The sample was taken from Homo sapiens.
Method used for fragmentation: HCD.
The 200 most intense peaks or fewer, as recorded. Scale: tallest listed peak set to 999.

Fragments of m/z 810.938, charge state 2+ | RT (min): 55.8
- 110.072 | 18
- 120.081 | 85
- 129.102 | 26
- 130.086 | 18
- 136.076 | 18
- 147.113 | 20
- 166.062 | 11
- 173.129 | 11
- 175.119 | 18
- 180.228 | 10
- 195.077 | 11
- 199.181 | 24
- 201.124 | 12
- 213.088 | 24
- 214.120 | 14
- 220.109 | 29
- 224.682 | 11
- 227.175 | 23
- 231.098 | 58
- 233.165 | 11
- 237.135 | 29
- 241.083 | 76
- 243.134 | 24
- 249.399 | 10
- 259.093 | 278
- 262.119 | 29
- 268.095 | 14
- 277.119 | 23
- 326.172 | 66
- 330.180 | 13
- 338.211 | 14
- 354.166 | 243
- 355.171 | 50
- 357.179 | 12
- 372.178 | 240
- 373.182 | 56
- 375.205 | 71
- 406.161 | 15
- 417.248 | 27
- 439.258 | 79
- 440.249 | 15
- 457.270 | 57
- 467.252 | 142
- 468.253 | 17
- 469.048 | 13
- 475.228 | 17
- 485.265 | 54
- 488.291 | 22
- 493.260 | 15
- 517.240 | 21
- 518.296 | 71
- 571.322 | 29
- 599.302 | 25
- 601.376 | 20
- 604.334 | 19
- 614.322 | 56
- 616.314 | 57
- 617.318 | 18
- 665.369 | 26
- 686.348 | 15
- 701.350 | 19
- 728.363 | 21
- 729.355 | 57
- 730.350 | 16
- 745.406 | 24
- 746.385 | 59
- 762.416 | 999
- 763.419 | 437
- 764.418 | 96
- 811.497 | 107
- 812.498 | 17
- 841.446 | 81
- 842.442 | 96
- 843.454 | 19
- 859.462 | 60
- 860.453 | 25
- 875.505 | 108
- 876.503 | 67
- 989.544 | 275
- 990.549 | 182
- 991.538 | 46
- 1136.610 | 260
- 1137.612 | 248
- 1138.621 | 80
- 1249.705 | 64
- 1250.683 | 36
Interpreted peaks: 147.113 y1, 417.248 y4, 518.296 y5, 665.369 y6, 762.416 y7, 875.505 y8, 989.544 y9, 1136.610 y10, 1249.705 y11, 259.093 b2, 372.178 b3, 485.265 b4, 746.385 b6, 859.462 b7, 129.102 y1-H2O, 130.086 y1-NH3, 241.083 b2-H2O, 354.166 b3-H2O, 467.252 b4-H2O, 614.322 b5-H2O, 728.363 b6-H2O, 729.355 b6-NH3, 841.446 b7-H2O, 842.442 b7-NH3, 231.098 a2, 457.270 a4, 199.181 internal-LL-CO, 214.120 internal-NV, 227.175 internal-LL, 243.134 internal-EL, 262.119 internal-FN, 375.205 internal-LFN, 488.291 internal-LLFN, 517.240 internal-PFTGN, 616.314 internal-PFTGNV, 120.081 immonium F, 355.171 b3-H2O 13C, 373.182 b3 13C, 468.253 b4-H2O 13C, 617.318 internal-PFTGNV 13C, 763.419 y7 13C, 764.418 y7 13C2, 876.503 y8 13C, 990.549 y9 13C, 1137.612 y10 13C, 1138.621 y10 13C2
Sequences that fit:
- EELLFNIPFTGNVK - firm, 99%
Modified residues: none; Chemical formula: C76H117N17O22; Matched intensity: 84%; Source protein: PITH domain-containing protein 1 (PITHD1, Q9GZP4); Location: 74-87